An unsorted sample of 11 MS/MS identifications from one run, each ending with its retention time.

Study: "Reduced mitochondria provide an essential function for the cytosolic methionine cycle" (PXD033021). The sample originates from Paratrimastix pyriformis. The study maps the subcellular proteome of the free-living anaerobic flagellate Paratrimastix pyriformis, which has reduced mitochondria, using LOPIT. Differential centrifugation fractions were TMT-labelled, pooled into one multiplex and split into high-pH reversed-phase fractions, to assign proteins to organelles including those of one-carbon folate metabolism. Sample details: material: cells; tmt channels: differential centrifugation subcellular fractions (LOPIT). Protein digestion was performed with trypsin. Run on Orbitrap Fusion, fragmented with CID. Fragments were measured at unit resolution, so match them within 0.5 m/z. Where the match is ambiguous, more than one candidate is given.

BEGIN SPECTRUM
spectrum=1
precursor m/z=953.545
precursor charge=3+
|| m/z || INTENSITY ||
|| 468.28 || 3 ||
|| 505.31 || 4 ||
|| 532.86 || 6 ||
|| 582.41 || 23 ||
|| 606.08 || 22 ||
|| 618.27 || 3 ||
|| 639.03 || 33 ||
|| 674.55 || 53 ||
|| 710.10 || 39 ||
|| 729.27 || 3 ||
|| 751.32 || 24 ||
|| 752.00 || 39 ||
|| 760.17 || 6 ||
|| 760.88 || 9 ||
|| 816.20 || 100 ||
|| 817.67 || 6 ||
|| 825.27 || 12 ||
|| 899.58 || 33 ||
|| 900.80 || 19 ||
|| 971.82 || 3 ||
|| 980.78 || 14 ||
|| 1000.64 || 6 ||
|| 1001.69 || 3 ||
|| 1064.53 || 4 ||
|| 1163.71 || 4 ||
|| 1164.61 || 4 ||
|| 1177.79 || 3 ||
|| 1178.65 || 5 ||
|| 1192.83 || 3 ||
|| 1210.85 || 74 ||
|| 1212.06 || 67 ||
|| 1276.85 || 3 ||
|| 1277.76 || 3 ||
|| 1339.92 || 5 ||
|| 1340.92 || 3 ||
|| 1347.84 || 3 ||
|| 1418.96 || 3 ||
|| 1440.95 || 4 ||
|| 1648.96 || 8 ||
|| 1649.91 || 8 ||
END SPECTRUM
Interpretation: [TMT6plex]-ELNSYVEVLAATEPLTPALIEK[TMT6plex]
Posterior probability: 0.99
Could also be: none close
Fragment matches: 505.31 = y2 +EK[TMT6plex], 899.58 = y6, 1000.64 = y7 +T, 1210.85 = y9 +PL, 606.08 = y9 2+, 1339.92 = y10 +E, 1440.95 = y11 +T, 1064.53 = b7, 532.86 = b7 2+, 1163.71 = b8 +V, 582.41 = b8 2+, 1276.85 = b9 +L, 639.03 = b9 2+, 1347.84 = b10 +A, 674.55 = b10 2+, 1418.96 = b11 +A, 710.10 = b11 2+, 760.88 = b12 2+ +T, 1648.96 = b13 +E, 825.27 = b13 2+, 980.78 = b16 2+ +PLT, 1177.79 = b20 2+, 1192.83 = y9-H2O, 751.32 = b12-H2O 2+, 816.20 = b13-H2O 2+, 971.82 = b16-H2O 2+, 1001.69 = y7 M+1, 1164.61 = b8 M+1, 1340.92 = y10 M+1, 1649.91 = b13 M+1
RT (min): 167.9

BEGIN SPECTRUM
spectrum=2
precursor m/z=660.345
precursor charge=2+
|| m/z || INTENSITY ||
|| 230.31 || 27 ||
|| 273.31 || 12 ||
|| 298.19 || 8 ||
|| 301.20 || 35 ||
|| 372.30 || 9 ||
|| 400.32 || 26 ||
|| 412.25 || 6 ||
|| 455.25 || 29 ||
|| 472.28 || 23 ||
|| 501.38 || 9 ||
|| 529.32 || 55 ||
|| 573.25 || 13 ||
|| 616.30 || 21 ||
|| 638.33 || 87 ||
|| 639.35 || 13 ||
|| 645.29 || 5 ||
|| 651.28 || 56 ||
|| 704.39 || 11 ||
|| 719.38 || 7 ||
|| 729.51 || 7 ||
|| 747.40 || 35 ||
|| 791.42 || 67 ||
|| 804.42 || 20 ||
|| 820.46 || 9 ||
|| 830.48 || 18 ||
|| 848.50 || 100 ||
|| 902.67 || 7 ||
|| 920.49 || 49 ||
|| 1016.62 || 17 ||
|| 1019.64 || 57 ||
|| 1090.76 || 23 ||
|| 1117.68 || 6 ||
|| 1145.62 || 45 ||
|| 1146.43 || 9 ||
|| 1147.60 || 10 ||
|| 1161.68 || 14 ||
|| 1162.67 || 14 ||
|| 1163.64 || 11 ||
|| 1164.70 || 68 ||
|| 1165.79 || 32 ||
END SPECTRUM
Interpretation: [TMT6plex]-AVESMTPAER
Posterior probability: 0.99
Could also be: none close
Fragment matches: 472.28 = y4, 573.25 = y5 +T, 704.39 = y6 +M, 791.42 = y7 +S, 920.49 = y8 +E, 1019.64 = y9 +V, 301.20 = b1 +[TMT6plex]-A, 400.32 = b2 +V, 529.32 = b3 +E, 616.30 = b4 +S, 747.40 = b5 +M, 848.50 = b6 +T, 1016.62 = b8 +PA, 1145.62 = b9 +E, 455.25 = y4-NH3, 729.51 = b5-H2O, 830.48 = b6-H2O, 273.31 = a1, 372.30 = a2, 501.38 = a3, 719.38 = a5, 820.46 = a6, 1117.68 = a9, 651.28 = p-H2O 2+, 1146.43 = b9 M+1
RT (min): 59.0

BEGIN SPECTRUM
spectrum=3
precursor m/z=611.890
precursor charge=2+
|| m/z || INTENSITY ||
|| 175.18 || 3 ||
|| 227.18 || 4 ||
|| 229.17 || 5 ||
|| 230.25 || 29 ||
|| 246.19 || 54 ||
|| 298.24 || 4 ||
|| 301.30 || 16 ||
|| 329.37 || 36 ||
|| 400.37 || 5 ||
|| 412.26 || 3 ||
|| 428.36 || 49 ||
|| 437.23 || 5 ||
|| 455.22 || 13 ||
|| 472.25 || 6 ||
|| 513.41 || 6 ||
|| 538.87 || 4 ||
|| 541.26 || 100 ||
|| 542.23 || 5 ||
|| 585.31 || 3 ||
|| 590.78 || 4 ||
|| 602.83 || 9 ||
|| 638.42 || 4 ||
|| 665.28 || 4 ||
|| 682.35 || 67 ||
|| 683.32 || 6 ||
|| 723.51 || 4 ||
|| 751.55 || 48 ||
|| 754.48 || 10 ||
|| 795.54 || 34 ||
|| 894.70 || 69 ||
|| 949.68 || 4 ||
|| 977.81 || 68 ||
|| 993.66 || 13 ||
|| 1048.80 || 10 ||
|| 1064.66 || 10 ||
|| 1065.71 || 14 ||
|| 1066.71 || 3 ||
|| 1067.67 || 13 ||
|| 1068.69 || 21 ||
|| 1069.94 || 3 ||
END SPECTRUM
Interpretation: [TMT6plex]-VVIPLPEAR
Posterior probability: 0.99
Could also be: none close
Fragment matches: 175.18 = y1 +R, 246.19 = y2 +A, 472.25 = y4 +PE, 585.31 = y5 +L, 682.35 = y6 +P, 795.54 = y7 +I, 894.70 = y8 +V, 329.37 = b1 +[TMT6plex]-V, 428.36 = b2 +V, 541.26 = b3 +I, 638.42 = b4 +P, 751.55 = b5 +L, 977.81 = b7 +PE, 1048.80 = b8 +A, 229.17 = y2-NH3, 455.22 = y4-NH3, 665.28 = y6-NH3, 301.30 = a1, 400.37 = a2, 513.41 = a3, 723.51 = a5, 949.68 = a7, 602.83 = p-H2O 2+, 542.23 = b3 M+1, 683.32 = y6 M+1
RT (min): 108.5

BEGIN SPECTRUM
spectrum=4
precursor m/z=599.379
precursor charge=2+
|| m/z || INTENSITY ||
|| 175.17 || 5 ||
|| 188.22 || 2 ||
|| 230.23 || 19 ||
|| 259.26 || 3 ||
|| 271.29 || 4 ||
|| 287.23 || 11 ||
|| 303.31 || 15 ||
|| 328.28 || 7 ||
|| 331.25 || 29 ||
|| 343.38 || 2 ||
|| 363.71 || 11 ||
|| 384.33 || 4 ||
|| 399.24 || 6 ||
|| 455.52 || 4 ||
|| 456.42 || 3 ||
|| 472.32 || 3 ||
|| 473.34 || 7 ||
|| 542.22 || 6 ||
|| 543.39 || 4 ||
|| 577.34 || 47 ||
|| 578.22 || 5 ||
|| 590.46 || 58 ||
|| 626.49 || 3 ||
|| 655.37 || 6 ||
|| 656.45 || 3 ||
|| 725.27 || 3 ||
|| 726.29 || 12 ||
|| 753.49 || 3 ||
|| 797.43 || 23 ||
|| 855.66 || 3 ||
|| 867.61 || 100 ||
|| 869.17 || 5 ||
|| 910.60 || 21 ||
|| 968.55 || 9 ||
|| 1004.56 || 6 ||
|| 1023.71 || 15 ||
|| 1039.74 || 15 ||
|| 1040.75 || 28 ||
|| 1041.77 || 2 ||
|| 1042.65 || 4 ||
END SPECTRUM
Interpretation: [TMT6plex]-TPNLAALLR
Posterior probability: 0.99
Could also be: none close
Fragment matches: 175.17 = y1 +R, 472.32 = y4 +ALL, 867.61 = y8, 331.25 = b1 +[TMT6plex]-T, 542.22 = b3 +PN, 655.37 = b4 +L, 797.43 = b6 +AA, 910.60 = b7 +L, 1023.71 = b8 +L, 271.29 = y2-NH3, 384.33 = y3-NH3, 753.49 = y7-NH3, 303.31 = a1, 590.46 = p-H2O 2+
RT (min): 113.6

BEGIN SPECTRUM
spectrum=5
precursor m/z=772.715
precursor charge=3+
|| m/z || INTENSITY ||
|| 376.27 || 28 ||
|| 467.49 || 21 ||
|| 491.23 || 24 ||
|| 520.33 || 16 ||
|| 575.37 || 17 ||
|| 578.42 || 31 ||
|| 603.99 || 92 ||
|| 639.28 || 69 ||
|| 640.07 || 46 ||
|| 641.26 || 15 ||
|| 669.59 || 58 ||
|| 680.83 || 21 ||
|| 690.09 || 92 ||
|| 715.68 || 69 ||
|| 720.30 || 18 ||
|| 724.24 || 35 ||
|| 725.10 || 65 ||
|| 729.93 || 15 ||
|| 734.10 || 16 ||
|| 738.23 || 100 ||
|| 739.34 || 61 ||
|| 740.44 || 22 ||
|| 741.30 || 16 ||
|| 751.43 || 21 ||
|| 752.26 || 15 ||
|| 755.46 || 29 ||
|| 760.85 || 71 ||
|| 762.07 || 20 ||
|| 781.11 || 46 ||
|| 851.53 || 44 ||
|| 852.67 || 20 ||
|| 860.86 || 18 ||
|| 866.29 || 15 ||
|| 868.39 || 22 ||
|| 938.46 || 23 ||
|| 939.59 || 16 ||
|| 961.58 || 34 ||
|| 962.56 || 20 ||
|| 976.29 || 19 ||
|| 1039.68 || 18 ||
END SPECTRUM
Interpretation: [TMT6plex]-LESC[Carbamidomethyl]EIMGGATSIC[Carbamidomethyl]SDK[TMT6plex]
Posterior probability: 0.99
Could also be: none close
Fragment matches: 376.27 = y1 +K[TMT6plex], 491.23 = y2 +D, 578.42 = y3 +S, 738.23 = y4 +C[Carbamidomethyl], 851.53 = y5 +I, 938.46 = y6 +S, 1039.68 = y7 +T, 520.33 = y7 2+, 961.58 = b6, 603.99 = b9 2+ +MGG, 639.28 = b10 2+ +A, 690.09 = b11 2+ +T, 720.30 = y4-H2O, 680.83 = b11-H2O 2+, 781.11 = b13-H2O 2+, 860.86 = b14-H2O 2+, 575.37 = b8 2+ or y9-H2O 2+, 739.34 = y4 M+1, 852.67 = y5 M+1, 939.59 = y6 M+1, 962.56 = b6 M+1
RT (min): 108.4

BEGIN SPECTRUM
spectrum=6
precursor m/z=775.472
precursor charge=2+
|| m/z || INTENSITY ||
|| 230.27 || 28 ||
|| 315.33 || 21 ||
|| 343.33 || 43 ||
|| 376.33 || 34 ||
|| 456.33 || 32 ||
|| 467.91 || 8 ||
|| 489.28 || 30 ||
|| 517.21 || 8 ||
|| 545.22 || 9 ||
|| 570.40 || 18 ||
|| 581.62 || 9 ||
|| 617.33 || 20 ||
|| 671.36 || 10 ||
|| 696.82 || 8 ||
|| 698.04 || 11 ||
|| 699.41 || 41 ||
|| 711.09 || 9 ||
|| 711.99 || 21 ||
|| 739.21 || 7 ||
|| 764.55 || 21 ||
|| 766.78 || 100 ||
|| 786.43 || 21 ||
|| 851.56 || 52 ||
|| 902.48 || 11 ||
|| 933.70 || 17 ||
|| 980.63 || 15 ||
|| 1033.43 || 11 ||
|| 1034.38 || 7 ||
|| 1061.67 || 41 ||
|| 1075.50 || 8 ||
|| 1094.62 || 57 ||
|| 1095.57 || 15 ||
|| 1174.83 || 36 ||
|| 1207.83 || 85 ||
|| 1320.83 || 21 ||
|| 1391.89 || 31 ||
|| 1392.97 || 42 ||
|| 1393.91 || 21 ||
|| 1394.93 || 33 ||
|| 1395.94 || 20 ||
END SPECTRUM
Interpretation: [TMT6plex]-IINESFQLK[TMT6plex]
Posterior probability: 0.99
Could also be: none close
Fragment matches: 376.33 = y1 +K[TMT6plex], 489.28 = y2 +L, 617.33 = y3 +Q, 764.55 = y4 +F, 851.56 = y5 +S, 980.63 = y6 +E, 1094.62 = y7 +N, 1207.83 = y8 +I, 343.33 = b1 +[TMT6plex]-I, 456.33 = b2 +I, 570.40 = b3 +N, 699.41 = b4 +E, 786.43 = b5 +S, 933.70 = b6 +F, 1061.67 = b7 +Q, 1174.83 = b8 +L, 315.33 = a1, 766.78 = p-H2O 2+, 1095.57 = y7 M+1
RT (min): 113.6

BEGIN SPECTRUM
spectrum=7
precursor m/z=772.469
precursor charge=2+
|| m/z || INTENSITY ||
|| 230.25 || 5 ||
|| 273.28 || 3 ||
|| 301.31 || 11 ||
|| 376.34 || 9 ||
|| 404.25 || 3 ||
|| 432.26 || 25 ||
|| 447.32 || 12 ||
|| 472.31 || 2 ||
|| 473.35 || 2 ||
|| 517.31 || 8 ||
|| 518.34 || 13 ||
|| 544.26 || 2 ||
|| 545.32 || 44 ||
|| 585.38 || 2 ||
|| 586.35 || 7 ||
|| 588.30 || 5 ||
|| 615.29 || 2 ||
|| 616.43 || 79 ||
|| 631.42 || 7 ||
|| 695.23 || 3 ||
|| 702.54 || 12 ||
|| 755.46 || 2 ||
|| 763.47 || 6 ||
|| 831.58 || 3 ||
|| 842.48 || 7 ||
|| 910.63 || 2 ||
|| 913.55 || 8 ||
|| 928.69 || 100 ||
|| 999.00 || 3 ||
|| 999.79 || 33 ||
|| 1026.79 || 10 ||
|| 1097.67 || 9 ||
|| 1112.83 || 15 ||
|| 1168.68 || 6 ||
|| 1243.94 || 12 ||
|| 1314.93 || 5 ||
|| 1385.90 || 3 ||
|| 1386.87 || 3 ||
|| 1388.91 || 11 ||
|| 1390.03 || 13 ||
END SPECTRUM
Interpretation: [TMT6plex]-AMLAPEALAAK[TMT6plex]
Posterior probability: 0.99
Could also be: none close
Fragment matches: 376.34 = y1 +K[TMT6plex], 447.32 = y2 +A, 518.34 = y3 +A, 631.42 = y4 +L, 702.54 = y5 +A, 831.58 = y6 +E, 928.69 = y7 +P, 999.79 = y8 +A, 1112.83 = y9 +L, 1243.94 = y10 +M, 301.31 = b1 +[TMT6plex]-A, 432.26 = b2 +M, 545.32 = b3 +L, 616.43 = b4 +A, 842.48 = b6 +PE, 913.55 = b7 +A, 1026.79 = b8 +L, 1097.67 = b9 +A, 1168.68 = b10 +A, 910.63 = y7-H2O, 273.28 = a1, 404.25 = a2, 517.31 = a3, 588.30 = a4, 763.47 = p-H2O 2+
RT (min): 107.4

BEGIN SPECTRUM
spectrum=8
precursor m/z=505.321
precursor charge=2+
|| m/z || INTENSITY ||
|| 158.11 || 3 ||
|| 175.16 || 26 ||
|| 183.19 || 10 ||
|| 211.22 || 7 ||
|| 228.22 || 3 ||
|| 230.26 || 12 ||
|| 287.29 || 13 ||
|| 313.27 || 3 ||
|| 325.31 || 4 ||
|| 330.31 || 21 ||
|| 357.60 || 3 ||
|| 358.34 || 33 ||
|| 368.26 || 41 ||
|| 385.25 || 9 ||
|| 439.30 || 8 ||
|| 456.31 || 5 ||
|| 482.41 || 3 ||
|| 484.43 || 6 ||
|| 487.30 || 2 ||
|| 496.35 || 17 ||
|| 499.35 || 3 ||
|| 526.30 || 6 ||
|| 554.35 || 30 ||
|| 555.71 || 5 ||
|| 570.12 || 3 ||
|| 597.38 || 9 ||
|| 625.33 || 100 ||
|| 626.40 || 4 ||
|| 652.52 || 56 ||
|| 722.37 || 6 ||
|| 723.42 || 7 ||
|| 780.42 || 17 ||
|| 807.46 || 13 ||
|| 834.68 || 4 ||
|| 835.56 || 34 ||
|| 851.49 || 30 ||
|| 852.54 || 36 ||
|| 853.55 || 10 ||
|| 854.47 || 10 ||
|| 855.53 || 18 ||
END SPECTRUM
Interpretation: [TMT6plex]-GAPVAPIR
Posterior probability: 0.99
Could also be: none close
Fragment matches: 175.16 = y1 +R, 385.25 = y3 +PI, 456.31 = y4 +A, 652.52 = y6 +PV, 723.42 = y7 +A, 287.29 = b1 +[TMT6plex]-G, 358.34 = b2 +A, 554.35 = b4 +PV, 625.33 = b5 +A, 722.37 = b6 +P, 835.56 = b7 +I, 158.11 = y1-NH3, 368.26 = y3-NH3, 439.30 = y4-NH3, 330.31 = a2, 526.30 = a4, 597.38 = a5, 807.46 = a7, 496.35 = p-H2O 2+, 626.40 = b5 M+1
RT (min): 60.0

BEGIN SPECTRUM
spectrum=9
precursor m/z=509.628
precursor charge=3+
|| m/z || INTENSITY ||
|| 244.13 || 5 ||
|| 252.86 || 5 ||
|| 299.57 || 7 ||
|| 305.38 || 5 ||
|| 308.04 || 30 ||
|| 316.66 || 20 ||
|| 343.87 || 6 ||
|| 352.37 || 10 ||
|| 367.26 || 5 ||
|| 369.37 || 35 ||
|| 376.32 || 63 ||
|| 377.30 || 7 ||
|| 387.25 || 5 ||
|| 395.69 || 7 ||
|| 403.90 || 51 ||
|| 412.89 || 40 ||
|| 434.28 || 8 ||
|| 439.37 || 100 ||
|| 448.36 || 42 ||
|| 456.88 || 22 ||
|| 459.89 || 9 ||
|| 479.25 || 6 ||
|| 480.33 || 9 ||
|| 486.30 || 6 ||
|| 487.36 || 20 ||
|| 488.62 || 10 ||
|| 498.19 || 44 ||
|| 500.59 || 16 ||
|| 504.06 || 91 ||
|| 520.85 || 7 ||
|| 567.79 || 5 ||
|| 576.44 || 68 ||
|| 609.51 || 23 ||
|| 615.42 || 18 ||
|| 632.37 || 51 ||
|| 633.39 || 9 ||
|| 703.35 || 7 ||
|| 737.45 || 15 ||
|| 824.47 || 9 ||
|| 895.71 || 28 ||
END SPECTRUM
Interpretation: [TMT6plex]-HIEQSAQQK[TMT6plex]
Posterior probability: 0.99
Could also be: none close
Fragment matches: 376.32 = y1 +K[TMT6plex], 252.86 = y2 2+ +Q, 632.37 = y3 +Q, 316.66 = y3 2+, 703.35 = y4 +A, 352.37 = y4 2+, 395.69 = y5 2+ +S, 459.89 = y6 2+ +Q, 367.26 = b1 +[TMT6plex]-H, 480.33 = b2 +I, 609.51 = b3 +E, 305.38 = b3 2+, 737.45 = b4 +Q, 369.37 = b4 2+, 824.47 = b5 +S, 412.89 = b5 2+, 448.36 = b6 2+ +A, 576.44 = b8 2+ +QQ, 486.30 = y2-H2O, 487.36 = y2-NH3, 615.42 = y3-NH3, 403.90 = b5-H2O 2+, 439.37 = b6-H2O 2+, 377.30 = y1 M+1, 633.39 = y3 M+1
RT (min): 38.5

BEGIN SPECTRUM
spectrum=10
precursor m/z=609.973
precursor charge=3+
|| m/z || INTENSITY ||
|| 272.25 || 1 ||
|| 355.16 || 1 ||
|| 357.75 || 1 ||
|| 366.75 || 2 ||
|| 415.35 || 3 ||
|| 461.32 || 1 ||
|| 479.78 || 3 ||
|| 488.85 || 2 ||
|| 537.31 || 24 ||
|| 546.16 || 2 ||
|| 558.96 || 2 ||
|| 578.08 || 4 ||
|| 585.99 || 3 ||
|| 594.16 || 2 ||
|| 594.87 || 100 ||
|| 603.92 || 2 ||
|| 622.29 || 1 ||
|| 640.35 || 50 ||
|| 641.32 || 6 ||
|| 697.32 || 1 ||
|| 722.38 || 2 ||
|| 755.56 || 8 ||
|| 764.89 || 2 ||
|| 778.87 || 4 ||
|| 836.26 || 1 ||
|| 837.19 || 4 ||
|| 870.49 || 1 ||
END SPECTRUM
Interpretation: [TMT6plex]-SSGPRDEDDPTGLPR
Posterior probability: 0.99
Could also be: none close
Fragment matches: 640.35 = y6, 755.56 = y7 +D, 870.49 = y8 +D, 415.35 = b6 2+, 479.78 = b7 2+ +E, 537.31 = b8 2+ +D, 594.87 = b9 2+ +D, 722.38 = b12 2+ +PTG, 778.87 = b13 2+ +L, 585.99 = b9-H2O 2+, 641.32 = y6 M+1
RT (min): 52.1

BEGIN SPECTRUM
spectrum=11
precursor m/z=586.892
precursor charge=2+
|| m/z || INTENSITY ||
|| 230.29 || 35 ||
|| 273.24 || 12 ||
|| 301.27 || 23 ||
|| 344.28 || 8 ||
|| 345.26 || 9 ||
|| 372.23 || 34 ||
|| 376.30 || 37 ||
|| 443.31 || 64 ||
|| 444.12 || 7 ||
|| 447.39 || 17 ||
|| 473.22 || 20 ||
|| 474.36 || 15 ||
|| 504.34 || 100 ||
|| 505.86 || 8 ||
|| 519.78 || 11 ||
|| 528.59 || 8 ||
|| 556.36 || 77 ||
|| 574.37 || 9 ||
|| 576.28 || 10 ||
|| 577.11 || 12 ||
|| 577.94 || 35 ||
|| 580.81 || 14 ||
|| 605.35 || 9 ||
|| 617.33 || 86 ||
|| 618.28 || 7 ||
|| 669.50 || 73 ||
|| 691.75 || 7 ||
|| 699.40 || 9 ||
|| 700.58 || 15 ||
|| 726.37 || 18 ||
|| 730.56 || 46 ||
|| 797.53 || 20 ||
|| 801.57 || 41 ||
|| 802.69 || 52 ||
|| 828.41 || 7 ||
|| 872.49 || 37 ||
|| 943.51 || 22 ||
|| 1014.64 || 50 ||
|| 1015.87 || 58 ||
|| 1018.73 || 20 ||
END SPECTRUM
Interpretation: [TMT6plex]-AAAILGAK[TMT6plex]
Posterior probability: 0.99
Could also be: none close
Fragment matches: 376.30 = y1 +K[TMT6plex], 447.39 = y2 +A, 504.34 = y3 +G, 617.33 = y4 +L, 730.56 = y5 +I, 801.57 = y6 +A, 872.49 = y7 +A, 301.27 = b1 +[TMT6plex]-A, 372.23 = b2 +A, 443.31 = b3 +A, 556.36 = b4 +I, 669.50 = b5 +L, 726.37 = b6 +G, 797.53 = b7 +A, 273.24 = a1, 344.28 = a2, 577.94 = p-H2O 2+, 444.12 = b3 M+1, 618.28 = y4 M+1
RT (min): 85.6